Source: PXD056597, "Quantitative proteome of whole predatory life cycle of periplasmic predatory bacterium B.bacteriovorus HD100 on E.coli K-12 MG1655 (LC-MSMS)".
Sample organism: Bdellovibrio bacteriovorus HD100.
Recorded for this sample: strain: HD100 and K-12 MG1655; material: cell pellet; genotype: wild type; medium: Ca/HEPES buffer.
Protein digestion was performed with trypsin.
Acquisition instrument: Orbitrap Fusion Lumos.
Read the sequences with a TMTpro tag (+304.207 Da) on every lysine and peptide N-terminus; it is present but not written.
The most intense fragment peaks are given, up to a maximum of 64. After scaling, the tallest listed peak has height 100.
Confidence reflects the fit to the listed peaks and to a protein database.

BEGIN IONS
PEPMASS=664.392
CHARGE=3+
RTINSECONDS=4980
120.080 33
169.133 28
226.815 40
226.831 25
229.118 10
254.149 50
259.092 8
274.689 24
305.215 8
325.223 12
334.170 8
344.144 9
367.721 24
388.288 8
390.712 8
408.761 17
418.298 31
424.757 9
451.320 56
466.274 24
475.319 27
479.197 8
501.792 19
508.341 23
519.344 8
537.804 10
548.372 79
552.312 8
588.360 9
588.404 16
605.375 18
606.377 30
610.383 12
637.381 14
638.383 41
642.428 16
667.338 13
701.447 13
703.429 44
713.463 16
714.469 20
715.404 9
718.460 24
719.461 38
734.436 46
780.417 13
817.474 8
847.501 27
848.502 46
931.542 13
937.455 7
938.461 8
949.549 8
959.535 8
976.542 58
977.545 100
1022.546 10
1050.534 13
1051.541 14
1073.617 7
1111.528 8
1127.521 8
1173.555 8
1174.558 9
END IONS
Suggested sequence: LGLDLDAAALPEGK
How sure: 99%
PTMs: only the fixed ones; Molecular formula: C77[13C]14H153N17[15N]4O27; Theoretical neutral mass: 1990.1596 Da; Bond coverage: 10 of 13; Species: Bdellovibrio bacteriovorus; Stretches of unproven order: L5-D6, A9-L10
Peak labels:
  305.215 whole tag
  344.144 internal DLD
  367.721 y4^2+
  418.298 b1
  451.320 y1
  475.319 b2
  508.341 y2
  588.404 b3
  637.381 y3
  703.429 b4
  734.436 y4
  931.542 b6
  1073.617 b8